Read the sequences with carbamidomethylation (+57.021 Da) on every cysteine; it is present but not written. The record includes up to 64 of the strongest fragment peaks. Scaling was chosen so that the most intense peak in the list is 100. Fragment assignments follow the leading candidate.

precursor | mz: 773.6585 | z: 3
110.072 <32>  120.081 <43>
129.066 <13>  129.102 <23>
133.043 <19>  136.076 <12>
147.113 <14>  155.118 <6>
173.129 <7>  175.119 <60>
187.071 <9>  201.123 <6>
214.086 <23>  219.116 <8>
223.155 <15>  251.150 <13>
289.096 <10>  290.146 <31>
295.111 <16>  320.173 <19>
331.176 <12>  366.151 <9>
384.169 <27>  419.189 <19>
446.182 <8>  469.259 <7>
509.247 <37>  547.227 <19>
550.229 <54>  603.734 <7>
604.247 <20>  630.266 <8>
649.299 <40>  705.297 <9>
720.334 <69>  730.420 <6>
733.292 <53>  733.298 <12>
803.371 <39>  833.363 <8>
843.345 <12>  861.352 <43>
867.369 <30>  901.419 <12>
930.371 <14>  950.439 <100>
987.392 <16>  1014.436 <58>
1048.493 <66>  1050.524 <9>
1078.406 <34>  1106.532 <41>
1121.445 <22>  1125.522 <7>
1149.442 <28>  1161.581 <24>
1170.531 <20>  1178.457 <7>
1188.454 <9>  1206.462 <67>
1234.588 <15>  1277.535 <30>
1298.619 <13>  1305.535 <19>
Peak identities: y1 (175.119), y2 (290.146), y3 (419.189), y4 (550.229), y5 (649.299), y6 (720.334), y7 (867.369), y8 (1014.436), y10 (1170.531), b3 (446.182), b4 (547.227), b5 (604.247), b6 (733.292), b7 (861.352), b9 (1078.406), b10 (1149.442), b11 (1206.462), b11++ (603.734), b12 (1305.535), y7-CH4SO (803.371), y8-CH4SO (950.439), y10-CH4SO (1106.532), y12-CH4SO (1234.588), b7-H2O (843.345), b11-H2O (1188.454), a6 (705.297), a7 (833.363), a10 (1121.445), a12 (1277.535), internal GA (129.066), internal GE (187.071), internal QC (289.096), internal FM(+15.99) (295.111), internal FM(+15.99)A (366.151), Imm-F (120.081), Imm-C(cam) (133.043)
Top candidate: RECTGEQCGAGVFM(+15.99)AVMEDR
Confidence: 99%
Mass error: -0.5 ppm | Order not fixed by the main ion series: R1-C3, C8-G9

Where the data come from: The study covers Spodoptera frugiperda and Trichoplusia ni. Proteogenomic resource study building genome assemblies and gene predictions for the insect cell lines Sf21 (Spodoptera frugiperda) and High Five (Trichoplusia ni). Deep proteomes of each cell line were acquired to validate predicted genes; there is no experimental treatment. Sample conditions: strain: Sf21; material: cells; extract: tryptic peptides, high pH reversed-phase prefractionated; method: MaxQuant Andromeda peak list, HCD FTMS. Peptides were generated by digestion with trypsin. Where isotope peaks gave a fragment's charge, it was converted to its singly charged m/z.